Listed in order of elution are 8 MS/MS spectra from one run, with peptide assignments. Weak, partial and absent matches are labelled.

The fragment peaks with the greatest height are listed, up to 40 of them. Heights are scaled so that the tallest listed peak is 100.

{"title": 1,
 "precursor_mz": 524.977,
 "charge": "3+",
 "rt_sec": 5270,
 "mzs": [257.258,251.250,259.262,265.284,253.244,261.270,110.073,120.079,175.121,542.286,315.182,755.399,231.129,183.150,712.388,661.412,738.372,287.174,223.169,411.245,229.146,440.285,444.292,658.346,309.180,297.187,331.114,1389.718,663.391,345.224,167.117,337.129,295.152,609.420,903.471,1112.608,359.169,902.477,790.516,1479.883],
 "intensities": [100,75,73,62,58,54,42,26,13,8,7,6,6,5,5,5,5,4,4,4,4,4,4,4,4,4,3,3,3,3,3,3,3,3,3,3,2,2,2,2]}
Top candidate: [+304.2071]-RPIFPPLSGER - highly likely
Chemical formula: C66[13C]7H118N18[15N]2O18
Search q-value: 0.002
Identified fragments: 120.079: imm F | 175.121: y1 | 658.346: y6 | 738.372: y7-NH3 | 755.399: y7 | 902.477: y8 | 1112.608: y10

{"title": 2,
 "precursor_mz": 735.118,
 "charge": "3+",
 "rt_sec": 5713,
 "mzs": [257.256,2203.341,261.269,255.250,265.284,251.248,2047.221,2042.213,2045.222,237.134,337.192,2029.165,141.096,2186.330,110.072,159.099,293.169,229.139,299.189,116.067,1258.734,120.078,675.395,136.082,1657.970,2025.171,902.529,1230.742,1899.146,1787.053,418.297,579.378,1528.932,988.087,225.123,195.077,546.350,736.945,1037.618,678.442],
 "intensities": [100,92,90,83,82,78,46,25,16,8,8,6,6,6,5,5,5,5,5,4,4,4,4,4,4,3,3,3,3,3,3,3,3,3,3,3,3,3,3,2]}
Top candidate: [+304.2071]-LQEQVLSRPAVVQK[+304.2071] - highly likely
Chemical formula: C86[13C]14H173N23[15N]4O27
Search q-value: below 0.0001
Identified fragments: 418.297: b1 | 546.350: b2 | 579.378: y2 | 675.395: b3 | 678.442: y3 | 902.529: b5 | 1230.742: a8 | 1258.734: b8 | 1528.932: y11 | 1657.970: y12

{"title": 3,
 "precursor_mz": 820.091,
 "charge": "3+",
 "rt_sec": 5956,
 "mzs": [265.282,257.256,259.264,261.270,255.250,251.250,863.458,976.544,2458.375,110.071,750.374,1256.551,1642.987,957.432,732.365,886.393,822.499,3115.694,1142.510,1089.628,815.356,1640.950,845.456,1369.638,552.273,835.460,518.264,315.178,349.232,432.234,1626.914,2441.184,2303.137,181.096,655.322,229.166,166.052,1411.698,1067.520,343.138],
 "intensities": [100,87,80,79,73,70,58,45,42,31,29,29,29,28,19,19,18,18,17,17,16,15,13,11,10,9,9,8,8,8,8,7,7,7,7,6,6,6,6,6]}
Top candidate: [+304.2071]-C[+57.0215]SPTLLLLNGQAAC[+57.0215]HSAQGR - almost certain
Chemical formula: C96[13C]7H173N31[15N]2O32S2
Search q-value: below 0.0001
Identified fragments: 110.071: imm H | 518.264: y5 | 552.273: b2 | 655.322: y6 | 732.365: b4-H2O | 750.374: b4 | 815.356: y7 | 835.460: a5 | 845.456: b5-H2O | 863.458: b5 | 886.393: y8 | 957.432: y9 | 976.544: b6 | 1089.628: b7 | 1142.510: y11 | 1256.551: y12 | 1369.638: y13

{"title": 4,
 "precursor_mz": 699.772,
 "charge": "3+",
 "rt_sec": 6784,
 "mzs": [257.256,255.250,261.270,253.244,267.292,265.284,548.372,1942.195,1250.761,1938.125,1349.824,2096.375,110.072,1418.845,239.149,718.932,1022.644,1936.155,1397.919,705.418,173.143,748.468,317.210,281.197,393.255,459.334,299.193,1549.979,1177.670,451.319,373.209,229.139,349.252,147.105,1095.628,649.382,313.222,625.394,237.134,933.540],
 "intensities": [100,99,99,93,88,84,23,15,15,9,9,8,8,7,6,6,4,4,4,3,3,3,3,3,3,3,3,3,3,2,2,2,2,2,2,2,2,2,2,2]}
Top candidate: [+304.2071]-IK[+304.2071]GDLDVSIPK[+304.2071] - highly likely
Chemical formula: C77[13C]21H168N16[15N]6O26
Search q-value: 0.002
Identified fragments: 451.319: y1 | 548.372: y2 | 718.932: b8(2+) | 1022.644: b4 | 1250.761: b6 | 1349.824: b7 | 1418.845: b8-H2O

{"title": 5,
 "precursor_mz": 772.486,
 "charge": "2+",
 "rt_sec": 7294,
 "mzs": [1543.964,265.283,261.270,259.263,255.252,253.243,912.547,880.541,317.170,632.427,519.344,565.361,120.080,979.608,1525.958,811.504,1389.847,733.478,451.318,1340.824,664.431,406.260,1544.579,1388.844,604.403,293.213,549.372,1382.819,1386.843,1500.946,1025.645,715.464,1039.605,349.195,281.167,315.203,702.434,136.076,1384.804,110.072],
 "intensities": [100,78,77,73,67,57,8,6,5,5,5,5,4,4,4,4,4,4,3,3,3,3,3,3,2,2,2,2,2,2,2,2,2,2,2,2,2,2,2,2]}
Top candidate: [+304.2071]-TLITFVNK[+304.2071] - highly likely
Chemical formula: C60[13C]14H124N12[15N]4O18
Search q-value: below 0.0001
Identified fragments: 120.080: imm F | 406.260: b1 | 451.318: y1 | 519.344: b2 | 565.361: y2 | 632.427: b3 | 664.431: y3 | 715.464: b4-H2O | 733.478: b4 | 811.504: y4 | 880.541: b5 | 912.547: y5 | 979.608: b6 | 1025.645: y6 | 1543.964: parent

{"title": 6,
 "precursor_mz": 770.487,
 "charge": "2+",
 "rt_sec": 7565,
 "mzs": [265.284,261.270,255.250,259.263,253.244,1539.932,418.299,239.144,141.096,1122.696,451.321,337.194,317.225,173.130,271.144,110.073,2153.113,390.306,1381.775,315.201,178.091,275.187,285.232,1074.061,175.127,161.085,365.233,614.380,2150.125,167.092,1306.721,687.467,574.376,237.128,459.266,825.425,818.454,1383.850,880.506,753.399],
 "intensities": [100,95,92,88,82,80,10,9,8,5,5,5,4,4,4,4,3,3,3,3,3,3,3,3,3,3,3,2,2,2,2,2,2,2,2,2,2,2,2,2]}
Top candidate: [+304.2071]-LPANLLYK[+304.2071] - highly likely
Chemical formula: C61[13C]14H124N12[15N]4O17
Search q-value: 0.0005
Identified fragments: 390.306: a1 | 418.299: b1 | 451.321: y1 | 614.380: y2 | 1122.696: y7

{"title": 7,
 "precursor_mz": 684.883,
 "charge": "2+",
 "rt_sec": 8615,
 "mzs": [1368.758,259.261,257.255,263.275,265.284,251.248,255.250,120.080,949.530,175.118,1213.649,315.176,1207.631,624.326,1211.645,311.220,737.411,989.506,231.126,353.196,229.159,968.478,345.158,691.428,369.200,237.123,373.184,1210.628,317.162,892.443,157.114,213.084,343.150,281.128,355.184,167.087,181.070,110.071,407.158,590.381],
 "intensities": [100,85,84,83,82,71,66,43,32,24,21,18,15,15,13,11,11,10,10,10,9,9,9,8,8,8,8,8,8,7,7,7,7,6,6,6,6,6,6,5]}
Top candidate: [+304.2071]-DGFLC[+57.0215]ALLR - highly likely
Chemical formula: C55[13C]7H102N14[15N]2O16S
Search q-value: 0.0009
Identified fragments: 120.080: imm F | 175.118: y1 | 624.326: b3 | 737.411: b4 | 949.530: y8 | 968.478: b6 | 1368.758: parent

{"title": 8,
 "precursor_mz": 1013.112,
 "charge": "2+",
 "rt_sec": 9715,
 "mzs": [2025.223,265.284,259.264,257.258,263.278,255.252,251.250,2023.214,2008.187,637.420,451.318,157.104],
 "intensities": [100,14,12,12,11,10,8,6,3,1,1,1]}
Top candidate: [+304.2071]-FGQDIISPLLSVK[+304.2071] - about even
Identified fragments: 451.318: y1 | 637.420: y3 | 2025.223: parent

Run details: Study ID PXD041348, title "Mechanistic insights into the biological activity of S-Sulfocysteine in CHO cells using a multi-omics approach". The sample analysed here came from Cricetulus griseus. For digestion, trypsin was used. MS used: timsTOF Pro.